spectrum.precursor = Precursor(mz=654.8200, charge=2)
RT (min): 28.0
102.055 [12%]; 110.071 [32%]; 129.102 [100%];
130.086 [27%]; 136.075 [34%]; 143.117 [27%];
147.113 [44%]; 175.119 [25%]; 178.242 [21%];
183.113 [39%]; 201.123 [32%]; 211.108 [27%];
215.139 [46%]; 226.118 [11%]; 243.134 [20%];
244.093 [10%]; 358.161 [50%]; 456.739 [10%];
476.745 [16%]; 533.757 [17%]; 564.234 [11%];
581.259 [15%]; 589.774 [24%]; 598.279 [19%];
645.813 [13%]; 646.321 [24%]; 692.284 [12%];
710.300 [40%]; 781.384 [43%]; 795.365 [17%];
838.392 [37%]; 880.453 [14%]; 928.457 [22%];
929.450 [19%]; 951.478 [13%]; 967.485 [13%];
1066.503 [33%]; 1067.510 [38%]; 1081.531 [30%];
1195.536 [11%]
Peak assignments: E immonium (102.055), y(1)-18 (129.102), y(1)-17 (130.086), y(1) (147.113), a(2) (215.139), b(2) (243.134), b(3) (358.161), y(8)^2 (533.757), y(4)-17 (564.234), y(4) (581.259), y(9)^2 (598.279), parent-18^2 (645.813), y(5)-18 (692.284), y(5) (710.300), y(6) (838.392), y(7) (951.478), y(8) (1066.503), y(8) M+1 (1067.510), y(9) (1195.536)
Peptide call: LEDLKEW[+31.9898]TDK
Probability correct: 0.85
Precursor mass error: +0.7 ppm
Share of listed intensity explained: 53%
Cleavages seen: 7 of 9
Neutral mass: 1307.625 Da
Order not shown by the fragments: W7-D9

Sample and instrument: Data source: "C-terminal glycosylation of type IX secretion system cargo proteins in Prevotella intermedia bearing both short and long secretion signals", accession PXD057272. The biological source of the sample is Prevotella intermedia ATCC 25611 = DSM 20706. Sample details: strain: ATCC 25611; medium: brain-heart infusion and tryptic soy broth with hemin, vitamin K and cysteine; time: 24 h growth. Protein digestion was performed with trypsin. The spectra were recorded on Orbitrap Fusion Lumos.